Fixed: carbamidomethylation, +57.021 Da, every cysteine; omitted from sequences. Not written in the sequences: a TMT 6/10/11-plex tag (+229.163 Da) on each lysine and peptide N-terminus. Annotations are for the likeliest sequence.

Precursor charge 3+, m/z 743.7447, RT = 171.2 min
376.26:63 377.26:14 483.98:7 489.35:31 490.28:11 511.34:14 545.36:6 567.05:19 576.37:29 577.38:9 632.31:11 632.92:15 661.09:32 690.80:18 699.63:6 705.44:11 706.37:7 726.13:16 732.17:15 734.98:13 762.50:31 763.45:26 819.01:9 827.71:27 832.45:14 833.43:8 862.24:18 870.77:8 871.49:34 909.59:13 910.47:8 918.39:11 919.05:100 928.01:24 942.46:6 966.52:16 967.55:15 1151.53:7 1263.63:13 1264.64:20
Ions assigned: 376.26 is y1, 489.35 is y2, 576.37 is y3, 705.44 is y4, 762.50 is y5, 909.59 is y6, 966.52 is y7, 483.98 is y7²⁺, 699.63 is y12²⁺, 511.34 is b3, 832.45 is b6, 1263.63 is b11, 632.31 is b11²⁺, 661.09 is b12²⁺, 827.71 is b15²⁺, 870.77 is b16²⁺, 567.05 is b10-H2O²⁺, 918.39 is b17-H2O²⁺, 377.26 is y1 13C, 490.28 is y2 13C, 577.38 is y3 13C, 706.37 is y4 13C, 833.43 is b6 13C, 910.47 is y6 13C
ID: PAISSFSSSGIGFGESLK
Estimated probability: 99%
Mods: only the fixed ones
Calculated monoisotopic mass: 2228.2094 Da
Precursor mass error: +1.3 ppm
Backbone bonds with an ion: 9 of 17
Protein match: Nuclear pore complex protein Nup153 (NUP153, P49790)

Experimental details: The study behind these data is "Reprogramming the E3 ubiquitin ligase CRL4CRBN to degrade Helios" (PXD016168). This sample is of Homo sapiens origin. The sample: run type: fraction series; strain: Jurkat; material: cells; health: T-cell acute lymphoblastic leukemia cell line; time: 4 hours; tmt channels: vehicle (DMSO) x3, ALV1 1 µM, ALV2 1 µM; fraction: 1. Cleavage enzyme: trypsin. Acquisition: CID on Orbitrap Fusion Lumos. Fragment m/z values are accurate only to about 0.5.